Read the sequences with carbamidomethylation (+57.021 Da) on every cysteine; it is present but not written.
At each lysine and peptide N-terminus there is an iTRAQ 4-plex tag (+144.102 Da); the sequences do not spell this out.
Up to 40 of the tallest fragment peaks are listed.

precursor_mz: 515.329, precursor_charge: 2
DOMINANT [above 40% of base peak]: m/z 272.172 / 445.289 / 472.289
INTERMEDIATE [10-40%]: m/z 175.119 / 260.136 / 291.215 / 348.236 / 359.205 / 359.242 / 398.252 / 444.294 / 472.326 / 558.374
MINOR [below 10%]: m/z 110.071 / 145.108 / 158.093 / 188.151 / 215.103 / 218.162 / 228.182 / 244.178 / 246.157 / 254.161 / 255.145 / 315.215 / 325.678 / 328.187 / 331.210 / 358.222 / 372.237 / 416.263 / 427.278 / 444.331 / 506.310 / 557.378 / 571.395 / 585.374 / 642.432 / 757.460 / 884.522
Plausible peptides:
#1 DVLIPGK (0.99)
Elemental formula: C42[13C]6H84N10[15N]2O12; Organism: Mus musculus
Fragment ions:
mz,ion
145.108,intact tag
260.136,b1
291.215,y1
331.210,a2
348.236,y2
359.205,b2
427.278,y3-H2O
444.294,a3
445.289,y3
472.289,b3
557.378,a4
558.374,y4
585.374,b4

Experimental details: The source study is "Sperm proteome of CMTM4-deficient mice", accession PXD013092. Sample organism: Mus musculus. The sample: material: sperm; itraq mix: Cmtm4 knockout and wild type. Proteolysis: trypsin. Instrument used: Q Exactive.